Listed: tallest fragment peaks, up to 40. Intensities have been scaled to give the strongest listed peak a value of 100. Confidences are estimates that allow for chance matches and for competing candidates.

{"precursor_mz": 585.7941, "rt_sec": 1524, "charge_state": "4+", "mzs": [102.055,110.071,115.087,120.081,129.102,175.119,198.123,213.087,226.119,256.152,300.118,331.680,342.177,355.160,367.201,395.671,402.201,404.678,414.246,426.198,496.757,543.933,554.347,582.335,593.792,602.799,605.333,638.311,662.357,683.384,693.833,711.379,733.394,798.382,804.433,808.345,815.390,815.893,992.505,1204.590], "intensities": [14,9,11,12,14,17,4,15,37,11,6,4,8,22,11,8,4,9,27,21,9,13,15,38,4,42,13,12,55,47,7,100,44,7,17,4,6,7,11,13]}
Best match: SRVAPAEPQEAPDSTAAGGSASKR [firm, 99%]
Molecular formula: C95H158N32O37
Precursor error: +0.3 ppm
Cleavages seen: 12 of 23
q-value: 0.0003
Protein match: Triokinase/FMN cyclase (TKFC, Q3LXA3)
Observed mass: 2339.147 Da
Order not fixed by the main ion series: S1-A4, P8-E10, P12-D13, S14-T15, G19-K23
Marked peaks:
| m/z | ion |
|---|---|
| 175.119 | y1 |
| 605.333 | y6 |
| 662.357 | y7 |
| 331.680 | y7++ |
| 733.394 | y8 |
| 367.201 | y8++ |
| 804.433 | y9 |
| 992.505 | y11 |
| 496.757 | y11++ |
| 1204.590 | y13 |
| 602.799 | y13++ |
| 402.201 | y13+++ |
| 638.311 | y14++ |
| 815.390 | y17++ |
| 543.933 | y17+++ |
| 414.246 | b4 |
| 256.152 | b5++ |
| 582.335 | b6 |
| 711.379 | b7 |
| 593.792 | y13-H2O++ |
| 693.833 | y15-H2O++ |
| 683.384 | a7 |
| 198.123 | int(PQ-CO) |
| 213.087 | int(PD) |
| 226.119 | int(PQ) |
| 300.118 | int(PDS) |
| 355.160 | int(EPQ) |
| 426.198 | int(AEPQ) |
| 102.055 | immonium E |
| 815.893 | y17++ isotope |

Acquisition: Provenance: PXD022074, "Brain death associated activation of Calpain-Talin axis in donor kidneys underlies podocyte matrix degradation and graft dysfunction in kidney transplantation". The specimen is from Homo sapiens. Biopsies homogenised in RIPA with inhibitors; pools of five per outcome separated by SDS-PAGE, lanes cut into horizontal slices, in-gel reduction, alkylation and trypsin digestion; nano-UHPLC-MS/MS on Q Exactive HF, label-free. Recorded for this sample: run type: fraction series; material: kidney cortex biopsy, pooled; fraction: gel slice 12. The peptides result from digestion with trypsin. Instrument = Q Exactive HF.